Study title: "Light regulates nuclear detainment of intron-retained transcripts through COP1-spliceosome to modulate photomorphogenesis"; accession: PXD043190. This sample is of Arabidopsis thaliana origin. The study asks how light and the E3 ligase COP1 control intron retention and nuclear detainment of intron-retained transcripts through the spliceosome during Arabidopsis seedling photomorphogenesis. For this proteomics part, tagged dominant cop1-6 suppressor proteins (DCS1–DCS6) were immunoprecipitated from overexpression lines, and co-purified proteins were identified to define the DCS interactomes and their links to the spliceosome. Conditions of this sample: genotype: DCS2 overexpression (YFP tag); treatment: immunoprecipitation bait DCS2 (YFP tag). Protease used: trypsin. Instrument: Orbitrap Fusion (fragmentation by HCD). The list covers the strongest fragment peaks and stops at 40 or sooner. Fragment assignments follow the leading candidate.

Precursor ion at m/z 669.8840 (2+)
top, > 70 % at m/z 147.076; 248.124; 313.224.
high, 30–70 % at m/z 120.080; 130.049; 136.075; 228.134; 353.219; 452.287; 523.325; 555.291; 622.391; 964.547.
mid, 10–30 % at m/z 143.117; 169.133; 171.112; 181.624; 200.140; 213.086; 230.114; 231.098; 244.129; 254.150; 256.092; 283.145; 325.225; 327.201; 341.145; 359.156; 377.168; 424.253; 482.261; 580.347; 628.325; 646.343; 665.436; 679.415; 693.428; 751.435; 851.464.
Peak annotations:
y1: 147.076
y2: 248.124
y3: 377.168
y6: 646.343
b2: 171.112
b3: 228.134
b8: 693.428
y1-NH3: 130.049
y2-H2O: 230.114
y2-NH3: 231.098
y3-H2O: 359.156
y6-H2O: 628.325
a2: 143.117
a3: 200.140
a8: 665.436
internal-PVG: 254.150
internal-GVVA: 327.201
internal-PVGV: 353.219
internal-PVGVV: 452.287
internal-PVGVVA: 523.325
Match: LGGIPVGVVAVETQ
Estimated confidence: 90%
PTMs: none; Matched intensity: 56%; Bond coverage: 6 of 13; Specificity: one end was not made by the enzyme